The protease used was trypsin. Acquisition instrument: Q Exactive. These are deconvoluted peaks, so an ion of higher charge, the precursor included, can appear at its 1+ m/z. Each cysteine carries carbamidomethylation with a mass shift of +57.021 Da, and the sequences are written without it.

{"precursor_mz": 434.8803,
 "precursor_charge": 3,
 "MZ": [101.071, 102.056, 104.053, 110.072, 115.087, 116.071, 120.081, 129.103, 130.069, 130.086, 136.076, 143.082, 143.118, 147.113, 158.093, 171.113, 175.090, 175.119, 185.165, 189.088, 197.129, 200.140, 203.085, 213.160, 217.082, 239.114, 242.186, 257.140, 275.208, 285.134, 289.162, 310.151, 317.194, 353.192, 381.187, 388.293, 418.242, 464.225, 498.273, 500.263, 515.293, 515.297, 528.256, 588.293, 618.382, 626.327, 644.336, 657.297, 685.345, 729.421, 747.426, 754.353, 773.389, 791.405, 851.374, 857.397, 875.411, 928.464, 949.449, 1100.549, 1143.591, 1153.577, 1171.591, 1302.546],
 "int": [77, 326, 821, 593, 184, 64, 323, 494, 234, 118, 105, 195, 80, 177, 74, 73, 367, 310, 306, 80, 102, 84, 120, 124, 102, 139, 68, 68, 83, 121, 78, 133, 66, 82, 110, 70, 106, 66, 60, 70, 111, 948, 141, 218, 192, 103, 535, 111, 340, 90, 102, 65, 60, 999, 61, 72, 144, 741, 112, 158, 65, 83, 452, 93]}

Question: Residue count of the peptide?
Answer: Number of residues: 12.

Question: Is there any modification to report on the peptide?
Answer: Modifications to report: none.

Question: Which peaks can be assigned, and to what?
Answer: 175.119 = y1 +R; 317.194 = y3 +AA; 418.242 = y4 +T; 515.293 = y5 +P; 644.336 = y6 +E; 791.405 = y7 +F; 928.464 = y8 +H; 1100.549 = y10 +AT; 1171.591 = y11 +A; 203.085 = b2 +MA; 158.093 = y1-NH3; 626.327 = y6-H2O; 773.389 = y7-H2O; 1153.577 = y11-H2O; 175.090 = a2; 115.087 = internal AA-CO; 143.082 = internal AA; 239.114 = internal TH; 257.140 = internal HF-CO; 285.134 = internal HF; 310.151 = internal ATH; 381.187 = internal AATH; 102.056 = E immonium; 104.053 = M immonium; 110.072 = H immonium; 120.081 = F immonium

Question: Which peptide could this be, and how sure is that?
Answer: MAATHFEPTAAR (very strong)

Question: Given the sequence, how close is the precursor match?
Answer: The calculated value is m/z 434.8802, and the resulting error is +0.3 ppm.